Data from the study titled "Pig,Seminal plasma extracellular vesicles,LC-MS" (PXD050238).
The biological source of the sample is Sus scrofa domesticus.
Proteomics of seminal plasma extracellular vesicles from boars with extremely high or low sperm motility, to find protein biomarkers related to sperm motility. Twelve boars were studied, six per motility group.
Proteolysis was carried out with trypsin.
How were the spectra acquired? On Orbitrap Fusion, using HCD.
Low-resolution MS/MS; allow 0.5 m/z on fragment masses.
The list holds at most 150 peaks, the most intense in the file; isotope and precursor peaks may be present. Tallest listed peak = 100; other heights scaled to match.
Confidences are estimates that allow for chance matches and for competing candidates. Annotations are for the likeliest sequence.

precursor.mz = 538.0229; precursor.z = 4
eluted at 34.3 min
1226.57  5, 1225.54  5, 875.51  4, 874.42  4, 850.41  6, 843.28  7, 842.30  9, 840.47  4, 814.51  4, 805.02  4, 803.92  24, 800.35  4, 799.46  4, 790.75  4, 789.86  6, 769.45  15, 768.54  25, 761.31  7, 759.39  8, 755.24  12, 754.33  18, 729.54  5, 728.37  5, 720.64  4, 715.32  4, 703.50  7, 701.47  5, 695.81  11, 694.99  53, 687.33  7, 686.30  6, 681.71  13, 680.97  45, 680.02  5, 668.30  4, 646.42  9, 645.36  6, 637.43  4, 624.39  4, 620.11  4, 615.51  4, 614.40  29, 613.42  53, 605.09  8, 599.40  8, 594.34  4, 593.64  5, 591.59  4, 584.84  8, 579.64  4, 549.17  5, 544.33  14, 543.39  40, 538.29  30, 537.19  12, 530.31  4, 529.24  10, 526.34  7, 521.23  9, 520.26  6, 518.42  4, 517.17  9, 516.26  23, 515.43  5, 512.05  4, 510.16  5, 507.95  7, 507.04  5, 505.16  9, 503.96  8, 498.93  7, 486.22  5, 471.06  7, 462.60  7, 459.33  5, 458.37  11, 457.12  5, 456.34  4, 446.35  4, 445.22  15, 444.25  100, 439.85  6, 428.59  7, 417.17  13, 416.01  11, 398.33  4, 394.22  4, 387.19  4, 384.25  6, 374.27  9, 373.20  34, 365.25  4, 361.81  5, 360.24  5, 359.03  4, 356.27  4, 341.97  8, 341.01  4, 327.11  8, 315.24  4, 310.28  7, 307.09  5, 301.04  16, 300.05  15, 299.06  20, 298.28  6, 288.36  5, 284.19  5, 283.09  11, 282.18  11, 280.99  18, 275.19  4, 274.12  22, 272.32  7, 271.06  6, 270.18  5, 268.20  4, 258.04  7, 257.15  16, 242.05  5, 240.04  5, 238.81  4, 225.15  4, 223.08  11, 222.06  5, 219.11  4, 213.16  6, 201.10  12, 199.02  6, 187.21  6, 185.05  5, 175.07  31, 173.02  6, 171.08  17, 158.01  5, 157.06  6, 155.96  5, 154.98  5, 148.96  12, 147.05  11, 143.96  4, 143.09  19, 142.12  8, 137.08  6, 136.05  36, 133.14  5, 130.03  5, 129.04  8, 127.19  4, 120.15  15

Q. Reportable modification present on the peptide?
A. Yes, report carbamidomethylation on C4.

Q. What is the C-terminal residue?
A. Arginine, symbol R.

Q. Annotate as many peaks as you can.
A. 274.12 = y(2), 373.20 = y(3), 444.25 = y(4), 543.39 = y(5), 614.40 = y(6), 850.41 = y(15)²⁺, 549.17 = b(5), 842.30 = b(7), 1225.54 = b(11), 613.42 = b(11)²⁺, 694.99 = b(12)²⁺, 768.54 = b(13)²⁺, 803.92 = b(14)²⁺, 257.15 = y(2)-NH3, 147.05 = a(2), 175.07 = y(1) or b(2), 120.15 = imm F, 136.05 = imm Y, 374.27 = y(3) isotope, 445.22 = y(4) isotope, 544.33 = y(5) isotope, 615.51 = y(6) isotope

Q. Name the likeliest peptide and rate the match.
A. {"SSDC[Carbamidomethyl]VHRPTQGYFAVAVVR": "very high, 99%"}

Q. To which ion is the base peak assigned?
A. The ion y(4) gives the peak at m/z 444.25; it corresponds to the last 4 residues (AVVR), charge 1+.